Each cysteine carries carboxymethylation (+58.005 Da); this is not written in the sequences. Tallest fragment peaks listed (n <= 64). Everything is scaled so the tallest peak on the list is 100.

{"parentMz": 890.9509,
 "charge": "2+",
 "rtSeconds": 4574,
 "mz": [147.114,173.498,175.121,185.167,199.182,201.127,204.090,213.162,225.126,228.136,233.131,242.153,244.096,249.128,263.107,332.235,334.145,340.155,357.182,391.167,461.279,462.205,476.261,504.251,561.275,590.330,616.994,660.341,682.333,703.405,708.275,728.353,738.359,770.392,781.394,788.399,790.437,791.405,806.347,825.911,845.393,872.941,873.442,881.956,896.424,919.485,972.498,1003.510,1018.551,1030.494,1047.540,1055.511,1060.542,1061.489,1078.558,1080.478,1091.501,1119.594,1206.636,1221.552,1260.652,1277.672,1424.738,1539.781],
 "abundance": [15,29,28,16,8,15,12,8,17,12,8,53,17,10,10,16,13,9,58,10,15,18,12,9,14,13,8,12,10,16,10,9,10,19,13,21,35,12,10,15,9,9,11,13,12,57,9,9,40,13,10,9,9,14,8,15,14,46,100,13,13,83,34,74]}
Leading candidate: LQDFASTVESLEEGKK
Probability correct: 99%
Mods: none
Monoisotopic mass: 1779.8891 Da
Explained intensity: 67%
Bond coverage: 13 of 15
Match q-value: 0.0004
Measured neutral mass: 1779.887 Da
Order not shown by the fragments: L1-Q2, G14-K15
Identified fragments: y1 (147.114), TV internal (201.127), b2-17 (225.126), b2 (242.153), QD internal (244.096), DF internal (263.107), y3 (332.235), DFA internal (334.145), b3-17 (340.155), b3 (357.182), QDF internal (391.167), y4 (461.279), QDFA internal (462.205), b4 (504.251), y5 (590.330), y6 (703.405), y14(2+) (770.392), y7 (790.437), y15-17(2+) (825.911), precursor-18(2+) (881.956), y8 (919.485), y9 (1018.551), b10-17 (1061.489), y10 (1119.594), y11 (1206.636), y12-17 (1260.652), y12 (1277.672), y13 (1424.738), y14 (1539.781)

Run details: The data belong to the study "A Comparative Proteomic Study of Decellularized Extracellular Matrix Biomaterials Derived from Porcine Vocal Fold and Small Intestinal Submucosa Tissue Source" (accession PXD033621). The sample under study is from Sus scrofa. Experimental condition: material: small intestinal submucosa; treatment: decellularized (commercial). Digestion: trypsin. MS/MS acquired on Orbitrap Fusion.